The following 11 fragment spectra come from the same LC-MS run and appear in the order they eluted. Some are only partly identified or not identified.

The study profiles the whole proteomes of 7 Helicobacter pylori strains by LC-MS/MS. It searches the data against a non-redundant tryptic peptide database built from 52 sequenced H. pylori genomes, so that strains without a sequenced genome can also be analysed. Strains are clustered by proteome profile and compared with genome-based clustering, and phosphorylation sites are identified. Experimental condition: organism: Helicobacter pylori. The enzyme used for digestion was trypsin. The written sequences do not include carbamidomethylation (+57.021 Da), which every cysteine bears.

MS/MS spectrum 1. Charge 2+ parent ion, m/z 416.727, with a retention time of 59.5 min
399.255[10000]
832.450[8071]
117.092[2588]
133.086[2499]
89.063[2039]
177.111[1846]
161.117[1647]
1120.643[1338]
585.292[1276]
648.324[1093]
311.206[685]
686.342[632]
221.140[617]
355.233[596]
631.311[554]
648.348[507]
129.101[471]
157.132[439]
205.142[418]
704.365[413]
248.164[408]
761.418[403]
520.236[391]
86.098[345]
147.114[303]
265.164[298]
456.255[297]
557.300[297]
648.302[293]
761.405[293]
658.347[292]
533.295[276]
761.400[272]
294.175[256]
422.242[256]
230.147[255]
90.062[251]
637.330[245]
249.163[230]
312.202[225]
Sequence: ALDRETK (0.90)
PTMs: none
Peaks accounted for: 832.450 (p), 585.292 (b5), 648.324 (y5), 686.342 (b6), 631.311 (y5-NH3), 129.101 (y1-H2O), 157.132 (a2), 248.164 (y2), 761.418 (y6), 86.098 (L/I immonium), 147.114 (y1), 456.255 (b4), 557.300 (a5), 658.347 (a6), 533.295 (y4), 230.147 (y2-H2O)

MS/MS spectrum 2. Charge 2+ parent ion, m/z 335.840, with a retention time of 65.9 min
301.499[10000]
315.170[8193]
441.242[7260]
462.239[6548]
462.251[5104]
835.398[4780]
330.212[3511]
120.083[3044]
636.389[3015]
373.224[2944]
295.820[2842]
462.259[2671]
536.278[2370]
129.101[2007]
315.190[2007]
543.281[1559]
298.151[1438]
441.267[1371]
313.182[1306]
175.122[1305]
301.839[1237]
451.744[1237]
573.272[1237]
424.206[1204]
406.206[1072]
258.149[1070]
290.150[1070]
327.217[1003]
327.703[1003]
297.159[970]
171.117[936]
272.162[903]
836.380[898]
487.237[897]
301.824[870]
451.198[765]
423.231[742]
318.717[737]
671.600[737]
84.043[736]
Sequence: unassigned

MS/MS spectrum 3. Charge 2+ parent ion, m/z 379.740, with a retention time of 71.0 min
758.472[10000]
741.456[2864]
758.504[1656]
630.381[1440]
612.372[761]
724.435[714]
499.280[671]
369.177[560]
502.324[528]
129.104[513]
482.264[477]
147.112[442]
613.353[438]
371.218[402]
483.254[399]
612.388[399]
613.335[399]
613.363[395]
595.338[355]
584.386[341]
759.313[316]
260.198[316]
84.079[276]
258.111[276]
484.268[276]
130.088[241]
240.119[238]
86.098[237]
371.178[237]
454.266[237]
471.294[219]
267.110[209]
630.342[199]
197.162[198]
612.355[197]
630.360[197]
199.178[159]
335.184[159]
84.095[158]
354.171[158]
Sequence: KAGIEIK (0.60); other (0.40)
Peaks accounted for: 758.472 (p), 630.381 (y6), 612.372 (b6), 499.280 (b5), 502.324 (y4), 482.264 (b5-NH3), 147.112 (y1), 613.353 (y6-NH3), 595.338 (b6-NH3), 260.198 (y2), 130.088 (y1-NH3), 86.098 (L/I immonium), 471.294 (a5)

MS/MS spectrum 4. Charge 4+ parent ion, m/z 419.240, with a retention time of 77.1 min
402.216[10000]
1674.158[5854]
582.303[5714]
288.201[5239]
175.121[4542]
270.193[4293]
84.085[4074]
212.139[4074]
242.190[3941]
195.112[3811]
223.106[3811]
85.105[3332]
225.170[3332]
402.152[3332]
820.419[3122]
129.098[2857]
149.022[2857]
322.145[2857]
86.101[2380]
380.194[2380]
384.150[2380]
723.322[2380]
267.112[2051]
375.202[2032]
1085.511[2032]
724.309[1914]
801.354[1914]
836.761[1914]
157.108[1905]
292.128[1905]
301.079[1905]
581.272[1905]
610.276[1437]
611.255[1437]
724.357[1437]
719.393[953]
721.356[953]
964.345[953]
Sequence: none found

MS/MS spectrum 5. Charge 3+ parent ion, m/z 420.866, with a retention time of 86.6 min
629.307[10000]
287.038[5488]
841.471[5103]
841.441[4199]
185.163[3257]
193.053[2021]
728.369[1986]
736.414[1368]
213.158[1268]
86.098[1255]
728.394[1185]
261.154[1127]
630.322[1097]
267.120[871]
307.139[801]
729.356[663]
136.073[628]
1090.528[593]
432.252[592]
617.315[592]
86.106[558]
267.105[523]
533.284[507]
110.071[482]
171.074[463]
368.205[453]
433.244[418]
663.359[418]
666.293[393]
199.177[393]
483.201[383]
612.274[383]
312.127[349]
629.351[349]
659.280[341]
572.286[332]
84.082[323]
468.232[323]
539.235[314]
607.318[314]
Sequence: unknown

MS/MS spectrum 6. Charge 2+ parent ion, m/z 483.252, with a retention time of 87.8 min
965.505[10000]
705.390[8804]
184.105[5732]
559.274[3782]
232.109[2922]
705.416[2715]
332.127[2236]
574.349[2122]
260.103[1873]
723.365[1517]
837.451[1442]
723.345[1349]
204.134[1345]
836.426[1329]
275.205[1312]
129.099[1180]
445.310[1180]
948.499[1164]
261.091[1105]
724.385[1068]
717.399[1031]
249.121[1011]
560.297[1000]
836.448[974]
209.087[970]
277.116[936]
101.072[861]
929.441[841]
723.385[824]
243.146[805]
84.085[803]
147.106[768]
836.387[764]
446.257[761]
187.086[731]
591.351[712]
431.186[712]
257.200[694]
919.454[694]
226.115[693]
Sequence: NKYNIEGK (0.80); other (0.20)
Peaks accounted for: 965.505 (p), 723.365 (y6), 204.134 (y2), 560.297 (y5), 243.146 (b2), 446.257 (y4), 226.115 (b2-NH3)

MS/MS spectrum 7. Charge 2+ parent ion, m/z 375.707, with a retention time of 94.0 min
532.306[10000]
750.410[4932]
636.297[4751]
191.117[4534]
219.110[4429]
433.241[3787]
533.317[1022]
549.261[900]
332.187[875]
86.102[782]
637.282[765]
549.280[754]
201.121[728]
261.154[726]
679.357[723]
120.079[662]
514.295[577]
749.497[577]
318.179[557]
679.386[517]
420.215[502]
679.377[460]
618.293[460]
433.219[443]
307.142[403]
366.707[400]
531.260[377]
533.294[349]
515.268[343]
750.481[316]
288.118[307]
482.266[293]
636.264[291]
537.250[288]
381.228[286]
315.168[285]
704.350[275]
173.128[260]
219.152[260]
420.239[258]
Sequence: AFVTANK (0.70); other (0.30)
Peaks accounted for: 532.306 (y5), 750.410 (p), 191.117 (a2), 219.110 (b2), 433.241 (y4), 332.187 (y3), 201.121 (internal VT), 261.154 (y2), 120.079 (F immonium), 514.295 (y5-H2O), 318.179 (b3), 679.377 (y6), 366.707 (p-H2O++), 315.168 (y3-NH3), 173.128 (internal VT-CO)

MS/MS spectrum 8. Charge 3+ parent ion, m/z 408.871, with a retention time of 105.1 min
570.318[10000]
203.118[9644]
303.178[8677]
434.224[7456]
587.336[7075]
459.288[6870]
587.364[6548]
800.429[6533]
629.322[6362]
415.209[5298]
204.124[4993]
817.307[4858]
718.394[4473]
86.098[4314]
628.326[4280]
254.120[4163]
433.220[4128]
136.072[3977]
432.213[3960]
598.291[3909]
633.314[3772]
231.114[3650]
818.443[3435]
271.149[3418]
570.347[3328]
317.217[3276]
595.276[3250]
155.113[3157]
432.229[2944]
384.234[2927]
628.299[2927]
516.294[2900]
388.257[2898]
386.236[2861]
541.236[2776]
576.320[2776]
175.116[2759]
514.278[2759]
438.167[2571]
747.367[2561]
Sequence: not identified

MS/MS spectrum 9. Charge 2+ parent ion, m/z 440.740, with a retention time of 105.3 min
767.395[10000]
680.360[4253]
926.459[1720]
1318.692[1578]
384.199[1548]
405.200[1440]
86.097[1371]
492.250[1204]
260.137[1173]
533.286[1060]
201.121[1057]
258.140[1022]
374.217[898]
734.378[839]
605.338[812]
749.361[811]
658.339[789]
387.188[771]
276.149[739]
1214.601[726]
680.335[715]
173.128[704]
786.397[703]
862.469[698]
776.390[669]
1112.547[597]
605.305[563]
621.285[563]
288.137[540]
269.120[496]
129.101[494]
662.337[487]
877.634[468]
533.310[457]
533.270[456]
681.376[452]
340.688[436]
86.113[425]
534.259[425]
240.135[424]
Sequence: ISFKEEK (0.95)
PTMs: none | From protein: DNA gyrase subunit B (gyrB, P55992) | Residues: 203-209
Peaks accounted for: 767.395 (y6), 680.360 (y5), 384.199 (y6++), 405.200 (y3), 86.097 (L/I immonium), 533.286 (y4), 201.121 (b2), 258.140 (y2-H2O), 734.378 (b6), 605.338 (b5), 387.188 (y3-H2O), 173.128 (a2), 129.101 (y1-H2O), 340.688 (y5++), 534.259 (internal FKEE)

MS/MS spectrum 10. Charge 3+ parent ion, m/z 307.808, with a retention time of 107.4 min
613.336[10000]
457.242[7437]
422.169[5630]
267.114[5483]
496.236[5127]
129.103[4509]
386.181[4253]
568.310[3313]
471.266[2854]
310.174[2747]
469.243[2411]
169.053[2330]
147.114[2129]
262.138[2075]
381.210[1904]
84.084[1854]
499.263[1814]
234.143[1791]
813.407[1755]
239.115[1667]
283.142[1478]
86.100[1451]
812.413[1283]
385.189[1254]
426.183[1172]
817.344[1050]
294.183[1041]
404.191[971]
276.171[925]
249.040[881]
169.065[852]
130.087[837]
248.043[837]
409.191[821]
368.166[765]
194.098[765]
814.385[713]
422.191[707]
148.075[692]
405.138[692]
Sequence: unidentified

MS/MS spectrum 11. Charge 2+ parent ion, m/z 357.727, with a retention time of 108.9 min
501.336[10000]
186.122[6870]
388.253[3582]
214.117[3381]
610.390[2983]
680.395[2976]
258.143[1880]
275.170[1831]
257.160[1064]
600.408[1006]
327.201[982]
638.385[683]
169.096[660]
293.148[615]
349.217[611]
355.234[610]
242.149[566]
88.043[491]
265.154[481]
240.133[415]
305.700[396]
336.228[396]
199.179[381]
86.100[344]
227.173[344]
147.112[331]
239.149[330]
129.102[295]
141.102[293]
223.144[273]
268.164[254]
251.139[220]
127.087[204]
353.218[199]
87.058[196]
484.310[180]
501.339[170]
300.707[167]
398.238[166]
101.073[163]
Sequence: NVLGAIK (0.45); other (0.55)
Peaks accounted for: 186.122 (a2), 388.253 (y4), 214.117 (b2), 600.408 (y6), 327.201 (b3), 349.217 (p-NH3++), 355.234 (internal LGAI), 242.149 (internal LGA), 147.112 (y1), 129.102 (y1-H2O), 484.310 (y5-NH3), 501.339 (y5), 300.707 (y6++)